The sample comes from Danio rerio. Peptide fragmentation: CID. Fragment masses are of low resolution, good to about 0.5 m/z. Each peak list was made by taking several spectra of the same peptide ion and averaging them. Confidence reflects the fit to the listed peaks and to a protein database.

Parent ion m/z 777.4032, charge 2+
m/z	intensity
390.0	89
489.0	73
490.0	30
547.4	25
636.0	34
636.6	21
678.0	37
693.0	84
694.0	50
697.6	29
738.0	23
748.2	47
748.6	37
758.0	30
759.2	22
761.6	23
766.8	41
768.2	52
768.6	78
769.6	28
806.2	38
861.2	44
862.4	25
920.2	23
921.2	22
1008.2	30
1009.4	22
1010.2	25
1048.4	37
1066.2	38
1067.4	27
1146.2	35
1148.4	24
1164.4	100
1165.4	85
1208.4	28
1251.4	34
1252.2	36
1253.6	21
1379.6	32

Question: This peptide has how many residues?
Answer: It has 14 residues.

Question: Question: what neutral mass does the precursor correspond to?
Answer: 1552.792 Da = 2 × (m/z − 1.00728).

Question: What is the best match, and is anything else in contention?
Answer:
* VVFVTSDIGM[Oxidation]VSQR	99%

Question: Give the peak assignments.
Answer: {"y3+": 390.0, "y4+": 489.0, "y4+ isotope": 490.0, "y5+": 636.0, "y12++": 678.0, "y6+": 693.0, "y6+ isotope": 694.0, "b7+": 748.2, "precursor-H2O++": 768.6, "y7+": 806.2, "b8+": 861.2, "y9+": 1008.2, "b11+": 1164.4, "b11+ isotope": 1165.4, "y11+": 1208.4, "b12+": 1251.4, "b13+": 1379.6}